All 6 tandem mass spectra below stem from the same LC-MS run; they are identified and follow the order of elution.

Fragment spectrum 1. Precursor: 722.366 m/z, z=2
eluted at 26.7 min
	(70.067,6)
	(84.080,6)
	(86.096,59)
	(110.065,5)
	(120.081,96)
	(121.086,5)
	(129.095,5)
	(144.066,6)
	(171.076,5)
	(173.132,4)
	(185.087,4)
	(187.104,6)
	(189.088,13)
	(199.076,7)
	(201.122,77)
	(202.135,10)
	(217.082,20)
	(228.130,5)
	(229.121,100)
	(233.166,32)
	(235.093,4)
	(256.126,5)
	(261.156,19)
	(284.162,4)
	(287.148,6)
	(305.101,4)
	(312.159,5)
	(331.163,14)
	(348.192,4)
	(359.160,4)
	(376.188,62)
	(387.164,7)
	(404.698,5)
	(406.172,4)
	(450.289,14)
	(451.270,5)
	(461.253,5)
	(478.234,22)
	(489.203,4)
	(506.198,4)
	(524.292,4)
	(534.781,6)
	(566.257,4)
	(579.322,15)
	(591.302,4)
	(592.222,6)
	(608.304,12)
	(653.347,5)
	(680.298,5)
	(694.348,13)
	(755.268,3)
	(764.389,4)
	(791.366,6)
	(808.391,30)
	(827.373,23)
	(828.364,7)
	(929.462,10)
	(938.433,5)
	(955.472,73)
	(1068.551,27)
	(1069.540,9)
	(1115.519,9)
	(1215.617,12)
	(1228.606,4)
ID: DLFIFNDEFRK
Assignment confidence: 0.99
Modified residues: none | Intensity explained: 73% | Backbone bonds with an ion: 7 of 10 | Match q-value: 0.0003
Explained peaks:
	(70.067,6) <none>
	(84.080,6) <K-NH3 immonium>
	(86.096,59) <L/I immonium>
	(110.065,5) <none>
	(120.081,96) <F immonium>
	(121.086,5) <F immonium 13C>
	(129.095,5) <none>
	(144.066,6) <none>
	(171.076,5) <none>
	(173.132,4) <none>
	(185.087,4) <none>
	(187.104,6) <none>
	(189.088,13) <none>
	(199.076,7) <none>
	(201.122,77) <a2>
	(202.135,10) <none>
	(217.082,20) <none>
	(228.130,5) <none>
	(229.121,100) <b2>
	(233.166,32) <internal LF-CO>
	(235.093,4) <none>
	(256.126,5) <none>
	(261.156,19) <internal LF>
	(284.162,4) <none>
	(287.148,6) <none>
	(305.101,4) <none>
	(312.159,5) <none>
	(331.163,14) <none>
	(348.192,4) <a3>
	(359.160,4) <none>
	(376.188,62) <b3>
	(387.164,7) <none>
	(404.698,5) <y6++>
	(406.172,4) <none>
	(450.289,14) <y3>
	(451.270,5) <none>
	(461.253,5) <none>
	(478.234,22) <y7++>
	(489.203,4) <none>
	(506.198,4) <none>
	(524.292,4) <none>
	(534.781,6) <y8++>
	(566.257,4) <none>
	(579.322,15) <y4>
	(591.302,4) <none>
	(592.222,6) <none>
	(608.304,12) <y9++>
	(653.347,5) <none>
	(680.298,5) <none>
	(694.348,13) <y5>
	(755.268,3) <none>
	(764.389,4) <none>
	(791.366,6) <y6-NH3>
	(808.391,30) <y6>
	(827.373,23) <none>
	(828.364,7) <none>
	(929.462,10) <none>
	(938.433,5) <y7-NH3>
	(955.472,73) <y7>
	(1068.551,27) <y8>
	(1069.540,9) <y8 13C>
	(1115.519,9) <none>
	(1215.617,12) <y9>
	(1228.606,4) <none>

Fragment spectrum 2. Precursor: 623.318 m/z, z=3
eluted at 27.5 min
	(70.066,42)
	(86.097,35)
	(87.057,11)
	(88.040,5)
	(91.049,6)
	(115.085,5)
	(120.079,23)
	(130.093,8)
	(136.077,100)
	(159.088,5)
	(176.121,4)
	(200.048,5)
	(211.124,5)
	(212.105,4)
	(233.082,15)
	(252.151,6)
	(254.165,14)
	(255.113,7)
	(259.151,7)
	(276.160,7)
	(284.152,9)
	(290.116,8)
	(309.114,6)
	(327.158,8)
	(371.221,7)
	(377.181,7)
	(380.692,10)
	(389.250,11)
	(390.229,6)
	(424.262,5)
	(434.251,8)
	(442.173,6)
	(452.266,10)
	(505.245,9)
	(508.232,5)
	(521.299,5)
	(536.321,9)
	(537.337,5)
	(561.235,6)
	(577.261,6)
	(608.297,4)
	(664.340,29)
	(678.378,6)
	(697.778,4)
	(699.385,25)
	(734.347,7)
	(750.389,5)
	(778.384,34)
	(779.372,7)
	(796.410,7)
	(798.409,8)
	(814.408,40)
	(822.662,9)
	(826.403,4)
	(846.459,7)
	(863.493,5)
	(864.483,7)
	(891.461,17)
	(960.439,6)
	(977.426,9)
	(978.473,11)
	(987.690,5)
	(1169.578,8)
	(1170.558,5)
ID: RPPTPDNLYDYFLTR
Assignment confidence: 0.99
Modified residues: none | Intensity explained: 63% | Backbone bonds with an ion: 10 of 14 | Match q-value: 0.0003
Explained peaks:
	(70.066,42) <P immonium>
	(86.097,35) <L/I immonium>
	(87.057,11) <N immonium>
	(88.040,5) <D immonium>
	(91.049,6) <none>
	(115.085,5) <none>
	(120.079,23) <F immonium>
	(130.093,8) <none>
	(136.077,100) <Y immonium>
	(159.088,5) <none>
	(176.121,4) <none>
	(200.048,5) <none>
	(211.124,5) <none>
	(212.105,4) <none>
	(233.082,15) <none>
	(252.151,6) <none>
	(254.165,14) <b2>
	(255.113,7) <none>
	(259.151,7) <none>
	(276.160,7) <y2>
	(284.152,9) <none>
	(290.116,8) <none>
	(309.114,6) <none>
	(327.158,8) <none>
	(371.221,7) <none>
	(377.181,7) <none>
	(380.692,10) <b7-H2O++>
	(389.250,11) <y3>
	(390.229,6) <none>
	(424.262,5) <a4>
	(434.251,8) <b4-H2O>
	(442.173,6) <none>
	(452.266,10) <b4>
	(505.245,9) <none>
	(508.232,5) <none>
	(521.299,5) <none>
	(536.321,9) <y4>
	(537.337,5) <none>
	(561.235,6) <none>
	(577.261,6) <none>
	(608.297,4) <none>
	(664.340,29) <b6>
	(678.378,6) <none>
	(697.778,4) <none>
	(699.385,25) <y5>
	(734.347,7) <none>
	(750.389,5) <a7>
	(778.384,34) <b7>
	(779.372,7) <none>
	(796.410,7) <y6-H2O>
	(798.409,8) <none>
	(814.408,40) <y6>
	(822.662,9) <none>
	(826.403,4) <none>
	(846.459,7) <none>
	(863.493,5) <none>
	(864.483,7) <none>
	(891.461,17) <b8>
	(960.439,6) <y7-NH3>
	(977.426,9) <none>
	(978.473,11) <none>
	(987.690,5) <none>
	(1169.578,8) <b10>
	(1170.558,5) <none>

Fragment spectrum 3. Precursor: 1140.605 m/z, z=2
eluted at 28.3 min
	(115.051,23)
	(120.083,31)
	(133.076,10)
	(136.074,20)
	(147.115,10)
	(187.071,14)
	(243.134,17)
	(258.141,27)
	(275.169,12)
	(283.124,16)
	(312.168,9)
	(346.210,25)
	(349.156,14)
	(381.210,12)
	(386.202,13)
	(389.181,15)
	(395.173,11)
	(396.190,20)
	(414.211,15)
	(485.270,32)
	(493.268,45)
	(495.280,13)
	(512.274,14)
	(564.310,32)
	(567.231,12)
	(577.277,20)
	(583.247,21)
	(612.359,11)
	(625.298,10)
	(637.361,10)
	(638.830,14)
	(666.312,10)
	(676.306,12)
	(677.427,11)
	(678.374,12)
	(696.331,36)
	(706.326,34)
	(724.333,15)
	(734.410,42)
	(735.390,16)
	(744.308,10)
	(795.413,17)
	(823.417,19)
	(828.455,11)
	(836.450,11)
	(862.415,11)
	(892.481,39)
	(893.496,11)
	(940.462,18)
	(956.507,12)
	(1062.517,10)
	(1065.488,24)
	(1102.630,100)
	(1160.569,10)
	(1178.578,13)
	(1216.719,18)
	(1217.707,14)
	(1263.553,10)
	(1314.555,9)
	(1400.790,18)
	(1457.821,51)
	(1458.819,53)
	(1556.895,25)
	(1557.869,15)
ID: FYGGEGIVGGQLPIGTGLAFAQK
Assignment confidence: 0.99
Modified residues: none | Intensity explained: 60% | Backbone bonds with an ion: 12 of 22 | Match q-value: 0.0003
Explained peaks:
	(115.051,23) <internal GG>
	(120.083,31) <F immonium>
	(133.076,10) <none>
	(136.074,20) <Y immonium>
	(147.115,10) <y1>
	(187.071,14) <internal GE>
	(243.134,17) <none>
	(258.141,27) <y2-NH3>
	(275.169,12) <y2>
	(283.124,16) <none>
	(312.168,9) <none>
	(346.210,25) <y3>
	(349.156,14) <none>
	(381.210,12) <none>
	(386.202,13) <none>
	(389.181,15) <none>
	(395.173,11) <none>
	(396.190,20) <none>
	(414.211,15) <none>
	(485.270,32) <none>
	(493.268,45) <y4>
	(495.280,13) <none>
	(512.274,14) <none>
	(564.310,32) <y5>
	(567.231,12) <none>
	(577.277,20) <none>
	(583.247,21) <none>
	(612.359,11) <none>
	(625.298,10) <none>
	(637.361,10) <none>
	(638.830,14) <none>
	(666.312,10) <none>
	(676.306,12) <none>
	(677.427,11) <none>
	(678.374,12) <none>
	(696.331,36) <a7>
	(706.326,34) <b7-H2O>
	(724.333,15) <b7>
	(734.410,42) <y7>
	(735.390,16) <none>
	(744.308,10) <none>
	(795.413,17) <a8>
	(823.417,19) <b8>
	(828.455,11) <none>
	(836.450,11) <none>
	(862.415,11) <b9-H2O>
	(892.481,39) <y9>
	(893.496,11) <y9 13C>
	(940.462,18) <none>
	(956.507,12) <none>
	(1062.517,10) <none>
	(1065.488,24) <b11>
	(1102.630,100) <y11>
	(1160.569,10) <b12-H2O>
	(1178.578,13) <b12>
	(1216.719,18) <none>
	(1217.707,14) <none>
	(1263.553,10) <none>
	(1314.555,9) <none>
	(1400.790,18) <y14>
	(1457.821,51) <y15>
	(1458.819,53) <y15 13C>
	(1556.895,25) <y16>
	(1557.869,15) <none>

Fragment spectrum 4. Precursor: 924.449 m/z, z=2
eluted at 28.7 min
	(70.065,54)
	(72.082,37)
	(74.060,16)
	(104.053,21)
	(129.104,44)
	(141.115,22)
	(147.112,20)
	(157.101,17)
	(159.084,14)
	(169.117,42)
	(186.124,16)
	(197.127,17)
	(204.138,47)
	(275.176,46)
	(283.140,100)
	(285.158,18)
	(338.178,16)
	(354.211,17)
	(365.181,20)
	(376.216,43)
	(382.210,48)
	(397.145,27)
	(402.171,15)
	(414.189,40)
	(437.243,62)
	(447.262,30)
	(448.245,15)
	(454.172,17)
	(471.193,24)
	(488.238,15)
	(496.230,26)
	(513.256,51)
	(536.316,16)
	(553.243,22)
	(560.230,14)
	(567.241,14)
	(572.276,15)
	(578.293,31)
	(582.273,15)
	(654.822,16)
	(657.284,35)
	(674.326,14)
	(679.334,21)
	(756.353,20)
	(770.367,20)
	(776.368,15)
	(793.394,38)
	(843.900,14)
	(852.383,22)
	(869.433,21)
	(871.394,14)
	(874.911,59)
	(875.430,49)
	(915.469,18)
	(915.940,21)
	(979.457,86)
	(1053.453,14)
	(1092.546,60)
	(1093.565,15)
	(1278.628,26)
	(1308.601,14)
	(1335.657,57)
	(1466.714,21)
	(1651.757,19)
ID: VPANMGWLWNTMATAGK
Assignment confidence: 0.99
Modified residues: none | Intensity explained: 70% | Backbone bonds with an ion: 15 of 16 | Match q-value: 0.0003
Explained peaks:
	(70.065,54) <P immonium>
	(72.082,37) <V immonium>
	(74.060,16) <T immonium>
	(104.053,21) <M immonium>
	(129.104,44) <y1-H2O>
	(141.115,22) <none>
	(147.112,20) <y1>
	(157.101,17) <none>
	(159.084,14) <none>
	(169.117,42) <none>
	(186.124,16) <y2-H2O>
	(197.127,17) <b2>
	(204.138,47) <y2>
	(275.176,46) <y3>
	(283.140,100) <internal PAN>
	(285.158,18) <none>
	(338.178,16) <none>
	(354.211,17) <a4>
	(365.181,20) <b4-NH3>
	(376.216,43) <y4>
	(382.210,48) <b4>
	(397.145,27) <none>
	(402.171,15) <internal WNT>
	(414.189,40) <none>
	(437.243,62) <none>
	(447.262,30) <y5>
	(448.245,15) <none>
	(454.172,17) <none>
	(471.193,24) <none>
	(488.238,15) <internal MGWL>
	(496.230,26) <b5-NH3>
	(513.256,51) <b5>
	(536.316,16) <none>
	(553.243,22) <b6-NH3>
	(560.230,14) <none>
	(567.241,14) <none>
	(572.276,15) <none>
	(578.293,31) <y6>
	(582.273,15) <none>
	(654.822,16) <none>
	(657.284,35) <internal PANMGW>
	(674.326,14) <none>
	(679.334,21) <y7>
	(756.353,20) <b7>
	(770.367,20) <none>
	(776.368,15) <y8-NH3>
	(793.394,38) <y8>
	(843.900,14) <none>
	(852.383,22) <b8-NH3>
	(869.433,21) <b8>
	(871.394,14) <none>
	(874.911,59) <y16++>
	(875.430,49) <none>
	(915.469,18) <precursor-H2O++>
	(915.940,21) <precursor-NH3++>
	(979.457,86) <y9>
	(1053.453,14) <none>
	(1092.546,60) <y10>
	(1093.565,15) <y10 13C>
	(1278.628,26) <y11>
	(1308.601,14) <none>
	(1335.657,57) <y12>
	(1466.714,21) <y13>
	(1651.757,19) <y15>

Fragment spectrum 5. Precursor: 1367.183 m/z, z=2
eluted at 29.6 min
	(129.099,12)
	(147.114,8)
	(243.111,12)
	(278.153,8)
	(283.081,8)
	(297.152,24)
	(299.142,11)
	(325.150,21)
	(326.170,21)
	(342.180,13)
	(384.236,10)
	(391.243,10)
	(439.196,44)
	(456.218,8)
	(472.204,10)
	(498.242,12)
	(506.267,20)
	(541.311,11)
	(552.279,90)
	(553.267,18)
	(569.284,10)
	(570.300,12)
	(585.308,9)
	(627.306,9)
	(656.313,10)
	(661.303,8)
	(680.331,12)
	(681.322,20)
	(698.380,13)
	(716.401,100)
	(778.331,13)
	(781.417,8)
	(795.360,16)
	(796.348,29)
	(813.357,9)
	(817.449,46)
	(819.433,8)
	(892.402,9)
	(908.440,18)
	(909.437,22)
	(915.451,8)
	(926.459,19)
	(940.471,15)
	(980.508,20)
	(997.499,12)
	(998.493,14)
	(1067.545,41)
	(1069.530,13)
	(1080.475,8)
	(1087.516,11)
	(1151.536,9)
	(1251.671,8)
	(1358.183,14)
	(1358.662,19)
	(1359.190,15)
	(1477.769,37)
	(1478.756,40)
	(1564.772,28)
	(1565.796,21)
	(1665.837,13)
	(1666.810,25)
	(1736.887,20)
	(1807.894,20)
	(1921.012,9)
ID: QGGVNIEDIAATSPEAISYTPIDIMK
Assignment confidence: 0.99
Modified residues: none | Intensity explained: 79% | Backbone bonds with an ion: 18 of 25 | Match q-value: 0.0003
Explained peaks:
	(129.099,12) <y1-H2O>
	(147.114,8) <y1>
	(243.111,12) <b3>
	(278.153,8) <y2>
	(283.081,8) <none>
	(297.152,24) <none>
	(299.142,11) <none>
	(325.150,21) <b4-NH3>
	(326.170,21) <internal PID>
	(342.180,13) <b4>
	(384.236,10) <none>
	(391.243,10) <y3>
	(439.196,44) <b5-NH3>
	(456.218,8) <b5>
	(472.204,10) <internal NIED>
	(498.242,12) <none>
	(506.267,20) <y4>
	(541.311,11) <none>
	(552.279,90) <b6-NH3>
	(553.267,18) <none>
	(569.284,10) <none>
	(570.300,12) <internal PIDIM>
	(585.308,9) <none>
	(627.306,9) <none>
	(656.313,10) <none>
	(661.303,8) <none>
	(680.331,12) <b7-H2O>
	(681.322,20) <b7-NH3>
	(698.380,13) <y6-H2O>
	(716.401,100) <y6>
	(778.331,13) <none>
	(781.417,8) <none>
	(795.360,16) <b8-H2O>
	(796.348,29) <b8-NH3>
	(813.357,9) <b8>
	(817.449,46) <y7>
	(819.433,8) <none>
	(892.402,9) <none>
	(908.440,18) <b9-H2O>
	(909.437,22) <b9-NH3>
	(915.451,8) <none>
	(926.459,19) <b9>
	(940.471,15) <none>
	(980.508,20) <y8>
	(997.499,12) <b10>
	(998.493,14) <b10 13C>
	(1067.545,41) <y9>
	(1069.530,13) <none>
	(1080.475,8) <none>
	(1087.516,11) <none>
	(1151.536,9) <b12-H2O>
	(1251.671,8) <y11>
	(1358.183,14) <precursor-H2O++>
	(1358.662,19) <precursor-NH3++>
	(1359.190,15) <none>
	(1477.769,37) <y13>
	(1478.756,40) <y13 13C>
	(1564.772,28) <y14>
	(1565.796,21) <y14 13C>
	(1665.837,13) <y15>
	(1666.810,25) <b17>
	(1736.887,20) <y16>
	(1807.894,20) <y17>
	(1921.012,9) <y18>

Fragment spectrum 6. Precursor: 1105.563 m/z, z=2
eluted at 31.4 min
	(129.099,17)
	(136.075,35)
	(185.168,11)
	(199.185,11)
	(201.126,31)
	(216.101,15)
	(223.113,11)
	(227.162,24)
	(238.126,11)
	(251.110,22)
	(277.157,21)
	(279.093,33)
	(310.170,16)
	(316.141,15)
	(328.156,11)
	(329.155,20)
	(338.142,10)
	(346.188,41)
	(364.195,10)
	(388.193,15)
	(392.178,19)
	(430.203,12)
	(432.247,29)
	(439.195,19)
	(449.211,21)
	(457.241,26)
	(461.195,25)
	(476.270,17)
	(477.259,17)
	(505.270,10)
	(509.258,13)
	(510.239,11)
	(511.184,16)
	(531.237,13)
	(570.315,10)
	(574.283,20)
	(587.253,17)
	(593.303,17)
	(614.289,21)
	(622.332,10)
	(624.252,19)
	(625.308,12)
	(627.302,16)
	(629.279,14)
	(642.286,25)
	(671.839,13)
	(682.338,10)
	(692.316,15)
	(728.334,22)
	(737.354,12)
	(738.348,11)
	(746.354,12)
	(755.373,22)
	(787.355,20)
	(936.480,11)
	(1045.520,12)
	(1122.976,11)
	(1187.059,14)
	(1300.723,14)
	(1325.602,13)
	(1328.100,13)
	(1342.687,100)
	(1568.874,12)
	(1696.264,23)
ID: YDLSYLIPYNGNVAAVFYK
Assignment confidence: 0.90
Modified residues: none | Intensity explained: 37% | Backbone bonds with an ion: 7 of 18 | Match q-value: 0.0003
Explained peaks:
	(129.099,17) <y1-H2O>
	(136.075,35) <Y immonium>
	(185.168,11) <none>
	(199.185,11) <none>
	(201.126,31) <none>
	(216.101,15) <none>
	(223.113,11) <none>
	(227.162,24) <none>
	(238.126,11) <none>
	(251.110,22) <a2>
	(277.157,21) <none>
	(279.093,33) <b2>
	(310.170,16) <y2>
	(316.141,15) <none>
	(328.156,11) <none>
	(329.155,20) <none>
	(338.142,10) <none>
	(346.188,41) <none>
	(364.195,10) <a3>
	(388.193,15) <none>
	(392.178,19) <b3>
	(430.203,12) <none>
	(432.247,29) <none>
	(439.195,19) <none>
	(449.211,21) <none>
	(457.241,26) <y3>
	(461.195,25) <b4-H2O>
	(476.270,17) <none>
	(477.259,17) <none>
	(505.270,10) <none>
	(509.258,13) <none>
	(510.239,11) <none>
	(511.184,16) <none>
	(531.237,13) <none>
	(570.315,10) <none>
	(574.283,20) <none>
	(587.253,17) <none>
	(593.303,17) <none>
	(614.289,21) <none>
	(622.332,10) <none>
	(624.252,19) <b5-H2O>
	(625.308,12) <none>
	(627.302,16) <none>
	(629.279,14) <none>
	(642.286,25) <b5>
	(671.839,13) <y12++>
	(682.338,10) <none>
	(692.316,15) <none>
	(728.334,22) <none>
	(737.354,12) <b6-H2O>
	(738.348,11) <b6-H2O 13C>
	(746.354,12) <none>
	(755.373,22) <b6>
	(787.355,20) <none>
	(936.480,11) <none>
	(1045.520,12) <none>
	(1122.976,11) <none>
	(1187.059,14) <none>
	(1300.723,14) <none>
	(1325.602,13) <y12-NH3>
	(1328.100,13) <none>
	(1342.687,100) <y12>
	(1568.874,12) <y14>
	(1696.264,23) <none>

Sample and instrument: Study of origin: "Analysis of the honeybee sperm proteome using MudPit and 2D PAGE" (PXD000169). Species sampled: Apis mellifera. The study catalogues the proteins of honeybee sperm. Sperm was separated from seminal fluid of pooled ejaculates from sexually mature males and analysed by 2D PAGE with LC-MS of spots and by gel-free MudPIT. Sample conditions: material: sperm; time: adult male, 2-3 weeks after emergence; method: MudPIT, strong cation exchange then C18, Agilent QTOF. Proteins were digested with trypsin.